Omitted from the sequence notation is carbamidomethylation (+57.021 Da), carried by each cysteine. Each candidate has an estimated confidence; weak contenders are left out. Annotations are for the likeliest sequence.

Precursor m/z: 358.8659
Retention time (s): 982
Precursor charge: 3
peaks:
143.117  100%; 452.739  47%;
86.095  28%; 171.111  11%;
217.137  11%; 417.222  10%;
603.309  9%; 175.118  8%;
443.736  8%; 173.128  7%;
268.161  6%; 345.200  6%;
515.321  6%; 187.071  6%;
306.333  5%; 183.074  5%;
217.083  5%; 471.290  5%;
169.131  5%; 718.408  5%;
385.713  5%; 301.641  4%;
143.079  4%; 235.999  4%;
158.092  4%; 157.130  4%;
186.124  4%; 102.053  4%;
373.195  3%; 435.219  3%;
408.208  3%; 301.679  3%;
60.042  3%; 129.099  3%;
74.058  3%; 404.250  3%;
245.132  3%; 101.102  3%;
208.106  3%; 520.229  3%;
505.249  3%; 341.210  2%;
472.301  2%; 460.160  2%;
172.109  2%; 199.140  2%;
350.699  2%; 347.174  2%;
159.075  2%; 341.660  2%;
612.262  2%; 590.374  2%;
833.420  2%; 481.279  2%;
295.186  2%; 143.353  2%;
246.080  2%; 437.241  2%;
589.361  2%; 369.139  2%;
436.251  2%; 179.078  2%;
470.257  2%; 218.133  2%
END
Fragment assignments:
589.361: y6
295.186: y6^2
718.408: y7 +E
833.420: y8 +D
417.222: y8^2
452.739: y9^2 +A
171.111: b2 +GI
515.321: y5-17
350.699: y7-18^2
443.736: y9-18^2
612.262: b7-18
143.117: a2
159.075: int. AD-28
186.124: int. GK
187.071: int. AD
86.095: immonium L/I
102.053: immonium E
Putative IDs:
- GIADEGSIGKK (0.85)
Monoisotopic mass: 1073.5717 Da; Precursor error: +3.9 ppm; Bond coverage: 4 of 10; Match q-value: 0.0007; Precursor neutral mass: 1073.576 Da; Order not fixed by the main ion series: G1-I2, G6-K11

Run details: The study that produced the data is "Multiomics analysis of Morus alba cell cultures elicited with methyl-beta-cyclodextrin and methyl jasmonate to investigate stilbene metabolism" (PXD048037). Taxonomy: Morus alba. Sample details: material: suspension culture cells; extract: total protein, phenol extraction, tryptic digest. The peptides come from proteins digested with trypsin. Recorded with CID fragmentation (instrument: 6550 iFunnel Q-TOF LC/MS).